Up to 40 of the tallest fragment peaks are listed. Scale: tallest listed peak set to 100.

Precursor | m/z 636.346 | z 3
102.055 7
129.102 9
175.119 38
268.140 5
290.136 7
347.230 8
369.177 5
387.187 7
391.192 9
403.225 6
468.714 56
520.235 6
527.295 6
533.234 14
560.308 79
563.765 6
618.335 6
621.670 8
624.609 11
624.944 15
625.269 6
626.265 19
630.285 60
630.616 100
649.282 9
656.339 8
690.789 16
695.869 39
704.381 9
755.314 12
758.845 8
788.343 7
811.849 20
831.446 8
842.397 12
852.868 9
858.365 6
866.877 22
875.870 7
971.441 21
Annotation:
y16+++: 560.31
y13-NH3++: 695.87
y1: 175.12
y13++: 704.38
b16++: 831.45
b4: 387.19
y5-H2O: 527.30
y11-H2O++: 618.34
b4-H2O: 369.18
Proposed sequence: LDSAIPGRQPGRNTTPAR
Confidence: uncertain, 60%
Next best: none found
Probable co-eluting peptide: QRIEEGEEMREESER, 3+, precursor 636.29. Ions: y3 391.19, y4 520.24, y5 649.28, b5 656.34, b7 842.40, b8 971.44

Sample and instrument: The sample comes from Akkermansia muciniphila ATCC BAA-835. Conditions of this sample: strain: MucT (ATCC BAA-835); material: cells; medium: basal medium; treatment: vehicle control; time: 12 h. The sample was digested using trypsin. Peptides were fragmented with HCD and the spectra were recorded on Orbitrap Exploris 480.